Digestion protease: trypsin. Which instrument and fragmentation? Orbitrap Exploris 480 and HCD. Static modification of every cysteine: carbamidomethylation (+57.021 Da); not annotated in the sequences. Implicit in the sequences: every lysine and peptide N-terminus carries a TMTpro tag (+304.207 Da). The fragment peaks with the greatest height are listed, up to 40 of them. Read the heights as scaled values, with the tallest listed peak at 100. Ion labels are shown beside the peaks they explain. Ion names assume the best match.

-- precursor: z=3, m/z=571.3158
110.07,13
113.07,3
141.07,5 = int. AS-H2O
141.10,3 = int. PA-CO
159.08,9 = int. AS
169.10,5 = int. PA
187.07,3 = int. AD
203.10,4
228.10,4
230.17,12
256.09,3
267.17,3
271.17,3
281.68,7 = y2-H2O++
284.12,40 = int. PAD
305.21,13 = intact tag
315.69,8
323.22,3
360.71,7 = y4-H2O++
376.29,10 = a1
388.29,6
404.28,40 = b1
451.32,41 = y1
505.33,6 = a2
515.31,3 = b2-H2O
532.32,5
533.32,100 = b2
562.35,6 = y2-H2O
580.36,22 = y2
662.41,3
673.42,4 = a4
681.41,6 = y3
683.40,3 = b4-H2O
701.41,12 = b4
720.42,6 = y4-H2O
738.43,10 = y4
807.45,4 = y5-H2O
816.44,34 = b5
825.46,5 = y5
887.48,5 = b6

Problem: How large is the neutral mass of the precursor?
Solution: The expression (m/z − 1.00728) × 3 evaluates to 1710.926 Da.

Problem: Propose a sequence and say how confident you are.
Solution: VEPADASGTEK 0.99

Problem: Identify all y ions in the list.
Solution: y1, y2, y3, y4 and y5.

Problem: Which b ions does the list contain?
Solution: b1, b2, b4, b5 and b6.

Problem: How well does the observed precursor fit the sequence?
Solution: The calculated value is m/z 571.3168, and the resulting error is -1.7 ppm.